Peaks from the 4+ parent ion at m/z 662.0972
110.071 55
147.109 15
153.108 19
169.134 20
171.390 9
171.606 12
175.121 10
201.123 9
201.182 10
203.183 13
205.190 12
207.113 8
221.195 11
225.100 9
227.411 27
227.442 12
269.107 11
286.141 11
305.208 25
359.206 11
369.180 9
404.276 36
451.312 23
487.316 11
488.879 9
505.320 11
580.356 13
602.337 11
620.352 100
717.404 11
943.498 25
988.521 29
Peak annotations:
  451.312 y1
  580.356 y2
  943.498 y5
  404.276 b1
  505.320 b2
  620.352 b3
  717.404 b4
  988.521 b7
  487.316 b2-H2O
  602.337 b3-H2O
  269.107 int. MH
  110.071 immonium H
  305.208 cleaved tag
Suggested sequence: [iTRAQ8plex]-VTDPVGDIVSFMHSFEEK[iTRAQ8plex] 90%
Monoisotopic mass: 2644.3668 Da; Cleavages seen: 8 of 17; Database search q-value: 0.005; Measured neutral mass: 2644.360 Da

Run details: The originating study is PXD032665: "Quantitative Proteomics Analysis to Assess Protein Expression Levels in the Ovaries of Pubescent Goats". The sample derives from Capra hircus. Recorded for this sample: strain: Anhui white goat; material: ovary; itraq mix: prepubertal and pubertal ovaries. The sample was digested using trypsin. Instrument = Q Exactive HF.